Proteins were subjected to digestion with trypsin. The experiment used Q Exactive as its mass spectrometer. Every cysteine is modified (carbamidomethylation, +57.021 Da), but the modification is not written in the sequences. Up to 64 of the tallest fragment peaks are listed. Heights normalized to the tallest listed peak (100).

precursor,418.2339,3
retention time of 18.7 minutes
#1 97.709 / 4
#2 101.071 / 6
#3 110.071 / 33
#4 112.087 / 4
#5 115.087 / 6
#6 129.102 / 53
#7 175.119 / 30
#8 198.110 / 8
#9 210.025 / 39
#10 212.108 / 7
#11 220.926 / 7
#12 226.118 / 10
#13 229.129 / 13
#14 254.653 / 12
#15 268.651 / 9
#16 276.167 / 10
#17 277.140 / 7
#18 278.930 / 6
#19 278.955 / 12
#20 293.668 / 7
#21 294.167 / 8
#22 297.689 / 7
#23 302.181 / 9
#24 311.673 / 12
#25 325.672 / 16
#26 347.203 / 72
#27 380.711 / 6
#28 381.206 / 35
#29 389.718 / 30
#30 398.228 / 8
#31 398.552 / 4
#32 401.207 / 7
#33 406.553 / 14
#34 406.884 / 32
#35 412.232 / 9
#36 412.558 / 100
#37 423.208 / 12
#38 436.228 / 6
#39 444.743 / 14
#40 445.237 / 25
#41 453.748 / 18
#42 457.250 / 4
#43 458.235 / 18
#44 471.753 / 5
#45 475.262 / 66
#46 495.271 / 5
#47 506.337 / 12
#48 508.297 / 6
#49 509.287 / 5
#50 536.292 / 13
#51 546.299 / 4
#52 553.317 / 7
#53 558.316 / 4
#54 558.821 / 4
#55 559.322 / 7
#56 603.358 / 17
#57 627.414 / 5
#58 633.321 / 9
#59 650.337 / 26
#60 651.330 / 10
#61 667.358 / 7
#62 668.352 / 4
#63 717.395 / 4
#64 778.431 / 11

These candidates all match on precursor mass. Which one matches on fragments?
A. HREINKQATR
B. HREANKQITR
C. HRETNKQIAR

A; HREINKQATR. b and y ions matched to peaks: 18 for A, 6 for B and 5 for C.

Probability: 0.99
Interpreted peaks:
Q immonium 101.071
H immonium 110.071
R-NH3 immonium 112.087
y1 175.119
b3 2+ 212.108
y4-H2O 2+ 229.129
b4 2+ 268.651
y2 276.167
b2-NH3 277.140
y5-NH3 2+ 293.668
b2 294.167
y5 2+ 302.181
b5 2+ 325.672
y3 347.203
b6-H2O 2+ 380.711
b6-NH3 2+ 381.206
b6 2+ 389.718
precursor-H2O 3+ 412.232
precursor-NH3 3+ 412.558
b3 423.208
b7-H2O 2+ 444.743
b7-NH3 2+ 445.237
b7 2+ 453.748
y4-H2O 457.250
y4-NH3 458.235
y8-NH3 2+ 471.753
y4 475.262
a4 508.297
b4 536.292
y9 2+ 558.316
y9 2+ 13C 558.821
y5 603.358
b5 650.337
y6 717.395
b6 778.431